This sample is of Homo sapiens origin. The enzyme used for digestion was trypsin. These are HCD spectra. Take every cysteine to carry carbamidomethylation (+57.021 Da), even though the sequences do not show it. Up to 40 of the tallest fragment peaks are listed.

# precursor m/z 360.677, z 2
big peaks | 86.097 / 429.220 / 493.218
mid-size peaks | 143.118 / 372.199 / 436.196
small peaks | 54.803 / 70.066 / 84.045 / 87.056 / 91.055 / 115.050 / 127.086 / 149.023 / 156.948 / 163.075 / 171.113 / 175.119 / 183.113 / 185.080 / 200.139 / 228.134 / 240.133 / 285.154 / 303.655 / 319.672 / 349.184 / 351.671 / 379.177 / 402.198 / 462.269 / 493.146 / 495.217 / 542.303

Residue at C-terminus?
Arginine (R)

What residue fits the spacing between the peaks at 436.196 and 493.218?
Gap 57.022: glycine (G), residue mass 57.021.

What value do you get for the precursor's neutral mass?
Taking the proton mass 1.00728 off the m/z and then multiplying by 2 gives 719.339 Da.

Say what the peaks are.
86.097  imm(L/I)
87.056  a2+
115.050  b2+
143.118  internal GL-CO
171.113  internal GL
175.119  y1+
200.139  a3+
228.134  b3+
285.154  b4+
303.655  y6++
351.671  prec-H2O++
372.199  y4-CH4SO+
379.177  y3+
429.220  y5-CH4SO+
436.196  y4+
493.218  y5+
542.303  y6-CH4SO+

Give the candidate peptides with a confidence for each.
GGLGGGM[Oxidation]R (confidence 95%)

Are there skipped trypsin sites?
There are none.

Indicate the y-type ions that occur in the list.
y1, y3, y4, y5 and y6.

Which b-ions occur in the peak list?
b2, b3 and b4.

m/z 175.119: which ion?
At m/z 175.119 the ion is y1+, which denotes the last residue (R), charge 1+.